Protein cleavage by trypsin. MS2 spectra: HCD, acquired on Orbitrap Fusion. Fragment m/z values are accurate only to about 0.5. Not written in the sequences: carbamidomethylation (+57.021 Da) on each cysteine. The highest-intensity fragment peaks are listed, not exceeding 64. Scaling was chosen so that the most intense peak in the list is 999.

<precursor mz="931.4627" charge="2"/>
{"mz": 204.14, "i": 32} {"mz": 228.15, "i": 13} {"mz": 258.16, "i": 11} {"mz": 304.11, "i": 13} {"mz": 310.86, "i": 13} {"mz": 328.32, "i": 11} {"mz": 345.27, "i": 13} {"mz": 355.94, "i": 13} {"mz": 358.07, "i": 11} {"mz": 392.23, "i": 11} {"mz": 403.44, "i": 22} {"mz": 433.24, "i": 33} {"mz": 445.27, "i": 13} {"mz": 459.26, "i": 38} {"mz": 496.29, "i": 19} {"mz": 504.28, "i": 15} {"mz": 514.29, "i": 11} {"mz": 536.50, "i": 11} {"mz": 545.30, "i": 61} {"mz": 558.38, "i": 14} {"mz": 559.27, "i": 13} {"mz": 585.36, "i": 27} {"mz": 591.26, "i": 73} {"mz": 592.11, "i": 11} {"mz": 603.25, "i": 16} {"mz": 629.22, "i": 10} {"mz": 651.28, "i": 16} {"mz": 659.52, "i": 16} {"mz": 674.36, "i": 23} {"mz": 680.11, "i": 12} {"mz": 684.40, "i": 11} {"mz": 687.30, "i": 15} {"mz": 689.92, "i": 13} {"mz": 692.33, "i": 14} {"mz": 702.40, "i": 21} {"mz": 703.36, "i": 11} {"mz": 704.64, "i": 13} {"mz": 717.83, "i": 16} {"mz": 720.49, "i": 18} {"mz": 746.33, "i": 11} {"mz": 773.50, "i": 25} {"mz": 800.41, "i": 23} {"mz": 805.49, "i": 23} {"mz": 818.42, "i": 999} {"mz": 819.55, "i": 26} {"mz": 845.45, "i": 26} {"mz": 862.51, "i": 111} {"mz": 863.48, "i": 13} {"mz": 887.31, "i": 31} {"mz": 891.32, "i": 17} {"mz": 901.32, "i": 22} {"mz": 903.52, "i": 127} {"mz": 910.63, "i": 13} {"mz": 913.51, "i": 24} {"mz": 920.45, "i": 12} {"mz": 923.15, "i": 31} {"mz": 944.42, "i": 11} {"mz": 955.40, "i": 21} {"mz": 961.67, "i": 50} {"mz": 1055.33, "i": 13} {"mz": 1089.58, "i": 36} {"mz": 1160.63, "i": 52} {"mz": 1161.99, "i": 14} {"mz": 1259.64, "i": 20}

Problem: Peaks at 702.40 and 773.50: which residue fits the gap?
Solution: Peak-to-peak difference 71.10; matches alanine (A), residue mass 71.04.

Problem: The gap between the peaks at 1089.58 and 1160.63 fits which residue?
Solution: That is a gap of 71.05, so it matches alanine (A) (residue mass 71.04).

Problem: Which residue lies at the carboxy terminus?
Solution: Lysine, K.

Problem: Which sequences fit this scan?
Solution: VASSEEVAQVGTISANGDK
Conf.: high, 99%

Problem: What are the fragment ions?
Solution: 433.24 = y4, 545.30 = y11^2+, 585.36 = b6-H2O, 591.26 = y6, 592.11 = y6 M+1, 674.36 = a7, 702.40 = b7, 703.36 = b7 M+1, 773.50 = b8, 805.49 = y8, 845.45 = y9-NH3, 862.51 = y9, 863.48 = y9 M+1, 961.67 = y10, 1089.58 = y11, 1160.63 = y12

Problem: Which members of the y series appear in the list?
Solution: y4, y6, y8, y9, y10, y11 and y12.

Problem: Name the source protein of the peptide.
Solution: Chaperonin GroEL (groEL, A0A1S1NYT7), residues 138 to 156; number of other genes with the same peptide: 2.